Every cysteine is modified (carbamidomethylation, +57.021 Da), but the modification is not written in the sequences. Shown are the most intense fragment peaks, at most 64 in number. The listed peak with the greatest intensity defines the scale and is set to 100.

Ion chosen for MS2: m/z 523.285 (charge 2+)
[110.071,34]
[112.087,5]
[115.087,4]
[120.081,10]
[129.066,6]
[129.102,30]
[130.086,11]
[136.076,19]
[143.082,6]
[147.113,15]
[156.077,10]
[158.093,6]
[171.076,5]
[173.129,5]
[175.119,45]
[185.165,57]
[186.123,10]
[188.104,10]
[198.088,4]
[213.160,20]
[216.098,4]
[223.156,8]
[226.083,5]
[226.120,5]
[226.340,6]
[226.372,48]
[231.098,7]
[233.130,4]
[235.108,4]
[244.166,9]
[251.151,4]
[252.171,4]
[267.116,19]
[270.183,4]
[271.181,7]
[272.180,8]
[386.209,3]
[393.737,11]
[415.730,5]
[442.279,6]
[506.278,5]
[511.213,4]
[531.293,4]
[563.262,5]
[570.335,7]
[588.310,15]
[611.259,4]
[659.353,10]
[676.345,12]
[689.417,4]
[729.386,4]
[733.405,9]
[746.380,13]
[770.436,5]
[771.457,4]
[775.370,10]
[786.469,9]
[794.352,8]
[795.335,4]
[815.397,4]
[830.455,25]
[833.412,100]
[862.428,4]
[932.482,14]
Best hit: IVSSAGQLDR
Est. probability: 99%
Modified residues: none
Calculated mass: 1044.5564 Da
Explained intensity: 39%
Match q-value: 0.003
Neutral mass: 1044.555 Da
Specificity: one end was not made by the enzyme
Stretches of unproven order: Q7-D9
Fragment matches: 175.119 y1; 531.293 y4; 588.310 y5; 659.353 y6; 746.380 y7; 833.412 y8; 932.482 y9; 213.160 b2; 158.093 y1-NH3; 815.397 y8-H2O; 185.165 a2; 198.088 int. SAG-H2O; 216.098 int. SAG; 112.087 Imm-R-NH3

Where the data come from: Sample organism: Homo sapiens. The sample: strain: MCF7; material: cells; extract: pan-14-3-3 immunoprecipitation. The proteins had been digested by trypsin. Instrument: Orbitrap Exploris 480 (fragmentation by HCD).